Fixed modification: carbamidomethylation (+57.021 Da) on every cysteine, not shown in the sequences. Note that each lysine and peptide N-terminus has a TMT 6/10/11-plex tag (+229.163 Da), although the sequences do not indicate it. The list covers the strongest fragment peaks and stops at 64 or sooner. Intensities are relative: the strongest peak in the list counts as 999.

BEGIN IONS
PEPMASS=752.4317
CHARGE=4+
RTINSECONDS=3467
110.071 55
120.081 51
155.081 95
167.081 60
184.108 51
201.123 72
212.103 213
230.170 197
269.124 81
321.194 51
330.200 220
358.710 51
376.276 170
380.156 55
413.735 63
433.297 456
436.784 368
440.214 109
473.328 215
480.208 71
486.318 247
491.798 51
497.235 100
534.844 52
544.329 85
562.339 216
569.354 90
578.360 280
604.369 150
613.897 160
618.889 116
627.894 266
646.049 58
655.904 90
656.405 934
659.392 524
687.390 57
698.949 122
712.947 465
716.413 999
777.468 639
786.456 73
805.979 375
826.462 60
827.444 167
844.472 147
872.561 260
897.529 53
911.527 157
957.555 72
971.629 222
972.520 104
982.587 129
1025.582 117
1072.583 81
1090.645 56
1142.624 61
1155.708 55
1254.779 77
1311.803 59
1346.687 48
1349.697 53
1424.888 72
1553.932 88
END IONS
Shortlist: {"IKGDVPSVGLEGPNIDLQGPEGK": "very strong"}
Mods: only the fixed ones; Elemental formula: C125[13C]12H227N30[15N]3O41; Precursor mass error: -1.0 ppm; Bonds covered: 18 of 22; From protein: AHNAK nucleoprotein (Ahnak, E9Q616); Taxon: Mus musculus; Observed mass: 3005.698 Da
Peaks accounted for:
- y5, 716.41
- b9++, 656.41
- b11++, 777.47
- y4, 659.39
- b10++, 712.95
- y2, 433.30
- b12++, 805.98
- b4++, 436.78
- b7++, 578.36
- b8++, 627.89
- b4, 872.56
- b5++, 486.32
- b5, 971.63
- y4++, 330.20
- y3, 562.34
- internal PN, 212.10
- cleaved tag, 230.17
- y1, 376.28
- y6-NH3, 827.44
- b14++, 911.53
- y6, 844.47
- b16++, 1025.58
- b8-H2O++, 618.89
- internal PNID, 440.21
- internal GP, 155.08
- b7-H2O++, 569.35
- b11, 1553.93
- y3-H2O, 544.33
- internal GPN, 269.12
- y8, 1072.58
- b8, 1254.78
- y7, 957.56
- b10, 1424.89
- y6-H2O++, 413.74
- y6-H2O, 826.46
- b9, 1311.80
- b7, 1155.71
- b6++, 534.84
- internal PN-CO, 184.11
- y5++, 358.71
- y4-H2O++, 321.19

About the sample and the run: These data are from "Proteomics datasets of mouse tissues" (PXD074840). The material is from Mus musculus. Sample conditions: strain: C57BL/6N; sex: male and female mixed in TMT set. Digest: trypsin. Instrument used: Orbitrap Exploris 240. Fragmentation used: HCD.